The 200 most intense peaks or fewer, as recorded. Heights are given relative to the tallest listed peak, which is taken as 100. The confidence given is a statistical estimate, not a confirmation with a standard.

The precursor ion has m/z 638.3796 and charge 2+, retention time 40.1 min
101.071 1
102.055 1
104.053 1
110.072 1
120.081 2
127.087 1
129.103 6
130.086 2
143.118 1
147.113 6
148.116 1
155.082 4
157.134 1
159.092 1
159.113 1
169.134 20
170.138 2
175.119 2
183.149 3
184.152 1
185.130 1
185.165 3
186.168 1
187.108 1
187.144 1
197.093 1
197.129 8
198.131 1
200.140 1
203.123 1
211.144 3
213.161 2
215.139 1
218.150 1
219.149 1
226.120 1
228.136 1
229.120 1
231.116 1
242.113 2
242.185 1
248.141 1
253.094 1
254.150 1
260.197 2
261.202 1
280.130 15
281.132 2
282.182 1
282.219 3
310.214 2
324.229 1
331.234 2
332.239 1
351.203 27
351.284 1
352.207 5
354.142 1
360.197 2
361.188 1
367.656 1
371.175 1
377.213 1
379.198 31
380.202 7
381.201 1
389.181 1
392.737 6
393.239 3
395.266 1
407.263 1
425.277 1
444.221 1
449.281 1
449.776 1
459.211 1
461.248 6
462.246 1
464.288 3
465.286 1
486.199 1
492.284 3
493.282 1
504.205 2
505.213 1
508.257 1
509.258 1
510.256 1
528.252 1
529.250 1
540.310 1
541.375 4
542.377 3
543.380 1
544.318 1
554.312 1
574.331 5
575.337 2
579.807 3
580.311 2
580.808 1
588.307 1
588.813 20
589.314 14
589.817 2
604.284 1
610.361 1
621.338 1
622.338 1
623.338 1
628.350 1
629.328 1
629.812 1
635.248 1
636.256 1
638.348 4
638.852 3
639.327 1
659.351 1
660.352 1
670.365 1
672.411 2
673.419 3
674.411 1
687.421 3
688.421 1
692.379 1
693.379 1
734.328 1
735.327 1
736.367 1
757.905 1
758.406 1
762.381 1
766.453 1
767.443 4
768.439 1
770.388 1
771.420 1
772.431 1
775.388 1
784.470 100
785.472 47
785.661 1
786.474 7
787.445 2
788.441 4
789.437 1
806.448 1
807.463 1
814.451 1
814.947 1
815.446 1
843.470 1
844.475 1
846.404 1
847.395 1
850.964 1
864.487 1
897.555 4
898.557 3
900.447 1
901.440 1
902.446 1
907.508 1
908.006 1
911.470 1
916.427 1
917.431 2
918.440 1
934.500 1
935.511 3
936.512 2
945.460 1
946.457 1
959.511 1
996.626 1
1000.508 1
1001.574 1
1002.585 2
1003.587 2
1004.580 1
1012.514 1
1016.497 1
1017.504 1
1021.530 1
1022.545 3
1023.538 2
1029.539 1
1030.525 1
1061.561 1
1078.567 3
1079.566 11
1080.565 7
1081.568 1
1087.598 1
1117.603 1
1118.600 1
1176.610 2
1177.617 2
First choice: [Gln->pyro-Glu]-QAPVIPLITGQR
Confidence: 99%
Modified residues: cyclisation to pyroglutamate on the N-terminus; Molecular formula: C58H98N16O16; Theoretical neutral mass: 1274.7347 Da; Explained intensity: 60%; Cleavages seen: 8 of 11; Organism: Methanococcus maripaludis; Residues whose order the peaks leave open: Q1-P3, G10-Q11
Annotation:
101.07	Imm-Q
155.08	a2
169.13	internal PV-CO
170.14	internal PV-CO iso1
175.12	y1
183.15	internal IP-CO
184.15	internal IP-CO iso1
187.14	internal IT-CO
197.13	internal PV
198.13	internal PV iso1
211.14	internal IP
215.14	internal IT
280.13	b3
281.13	b3 iso1
310.21	internal PVI
324.23	internal IPL
351.20	a4
352.21	a4 iso1
360.20	y3
361.19	b4-H2O
379.20	b4
380.20	b4 iso1
392.74	y7 2+
393.24	y7 2+ iso1
407.26	internal PVIP
425.28	internal PLIT
444.22	y4-NH3
449.28	y8 2+
461.25	y4
462.25	y4 iso1
464.29	a5
465.29	a5 iso1
492.28	b5
574.33	y5
575.34	y5 iso1
610.36	internal PLITGQ
687.42	y6
688.42	y6 iso1
766.45	y7-H2O
767.44	y7-NH3
784.47	y7
785.47	y7 iso1
786.47	y7 iso2
897.56	y8
898.56	y8 iso1
996.63	y9
Another precursor seems to contribute: IVMVITHDPVLALMTTR, 3+, precursor 637.36. Ions: b2 213.16, y3 377.21, y4 508.26, y5 621.34, y6 692.38

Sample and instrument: The study covers Nitratidesulfovibrio vulgaris str. Hildenborough and Methanococcus maripaludis S2. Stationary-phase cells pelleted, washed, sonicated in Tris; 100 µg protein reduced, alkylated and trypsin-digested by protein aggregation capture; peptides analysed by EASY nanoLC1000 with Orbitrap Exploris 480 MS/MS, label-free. Sample details: treatment: monoculture; material: whole cells; medium: CCMA medium, anaerobic, 37 °C; time: stationary phase. Digestion: trypsin. Acquisition: HCD on Orbitrap Exploris 480.